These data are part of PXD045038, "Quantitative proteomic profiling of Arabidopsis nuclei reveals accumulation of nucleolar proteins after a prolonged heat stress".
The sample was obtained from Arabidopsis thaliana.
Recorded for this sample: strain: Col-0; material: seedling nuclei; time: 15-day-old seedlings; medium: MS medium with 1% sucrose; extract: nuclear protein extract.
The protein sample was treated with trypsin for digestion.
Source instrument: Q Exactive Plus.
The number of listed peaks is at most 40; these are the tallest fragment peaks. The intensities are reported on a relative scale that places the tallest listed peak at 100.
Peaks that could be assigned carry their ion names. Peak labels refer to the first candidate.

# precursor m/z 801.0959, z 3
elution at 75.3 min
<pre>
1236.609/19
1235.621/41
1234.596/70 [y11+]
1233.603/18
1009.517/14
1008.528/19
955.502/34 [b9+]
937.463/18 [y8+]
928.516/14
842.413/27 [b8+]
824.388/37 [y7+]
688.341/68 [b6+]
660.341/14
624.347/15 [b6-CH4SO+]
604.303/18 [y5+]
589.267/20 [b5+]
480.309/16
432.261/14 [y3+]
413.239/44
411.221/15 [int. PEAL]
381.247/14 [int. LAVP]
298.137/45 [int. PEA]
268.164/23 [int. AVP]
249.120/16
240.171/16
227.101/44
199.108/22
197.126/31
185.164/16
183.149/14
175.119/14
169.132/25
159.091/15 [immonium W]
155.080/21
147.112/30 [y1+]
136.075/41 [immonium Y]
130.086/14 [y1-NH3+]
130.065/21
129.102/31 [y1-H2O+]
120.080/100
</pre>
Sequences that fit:
1) WAM[Oxidation]LAVPGILVPEALGYGN[Deamidated]WVK (60%)
2) W[Oxidation]AMLAVPGILVPEALGYGN[Deamidated]WVK (25%)
Localization is not certain.
Protein: Chlorophyll a-b binding protein 6, chloroplastic (LHCA1, Q01667)
Location: 93-114
Precursor neutral mass: 2400.266 Da